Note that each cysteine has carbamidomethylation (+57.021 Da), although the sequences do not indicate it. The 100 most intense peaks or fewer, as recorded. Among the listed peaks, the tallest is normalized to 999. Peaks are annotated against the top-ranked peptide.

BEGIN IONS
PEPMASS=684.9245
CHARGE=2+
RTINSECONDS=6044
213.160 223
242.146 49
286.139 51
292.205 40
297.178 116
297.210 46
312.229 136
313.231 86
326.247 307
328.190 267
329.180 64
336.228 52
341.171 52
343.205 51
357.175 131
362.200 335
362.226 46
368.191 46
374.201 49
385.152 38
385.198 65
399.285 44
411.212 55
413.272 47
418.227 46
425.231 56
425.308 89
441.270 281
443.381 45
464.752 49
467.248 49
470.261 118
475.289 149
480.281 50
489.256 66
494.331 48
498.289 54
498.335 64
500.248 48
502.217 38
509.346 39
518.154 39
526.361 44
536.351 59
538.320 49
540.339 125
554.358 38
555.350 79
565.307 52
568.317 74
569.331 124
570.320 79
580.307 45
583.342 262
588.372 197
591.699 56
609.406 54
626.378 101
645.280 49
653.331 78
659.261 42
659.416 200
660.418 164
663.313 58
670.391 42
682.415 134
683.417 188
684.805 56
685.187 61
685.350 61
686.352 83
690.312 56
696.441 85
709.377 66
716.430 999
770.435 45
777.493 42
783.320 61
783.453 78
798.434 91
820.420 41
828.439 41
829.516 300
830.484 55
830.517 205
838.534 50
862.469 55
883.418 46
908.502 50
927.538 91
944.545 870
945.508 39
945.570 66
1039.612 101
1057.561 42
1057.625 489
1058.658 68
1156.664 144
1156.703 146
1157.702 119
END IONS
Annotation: 213.160: b2; 286.139: internal DLG; 312.229: b3; 326.247: internal IVL; 328.190: internal VLD; 329.180: internal ISGA; 357.175: internal DLGA; 362.200: y4; 425.308: b4; 441.270: internal IVLD; 475.289: y5; 540.339: b5; 588.372: y6; 659.416: y7; 660.418: y7 M+1; 716.430: y8; 829.516: y9; 830.517: y9 M+1; 944.545: y10; 1039.612: y11-H2O; 1057.625: y11; 1156.703: y12; 1157.702: y12 M+1
Proposed sequence: VIVLDLGALISGAK
Confidence: 0.99
Calculated monoisotopic mass: 1367.8388 Da
Mass error: -3.2 ppm
Matched intensity: 54%
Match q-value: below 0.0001
Organism: Schizosaccharomyces pombe
Order not fixed by the main ion series: V1-I2, S11-K14

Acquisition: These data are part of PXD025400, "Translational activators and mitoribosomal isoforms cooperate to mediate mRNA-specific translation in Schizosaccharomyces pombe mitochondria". Organism: Schizosaccharomyces pombe 927. Recorded for this sample: material: mitochondria; extract: anti-cMyc immunoprecipitate. Proteolysis was carried out with trypsin. What were the spectra measured on? timsTOF Pro.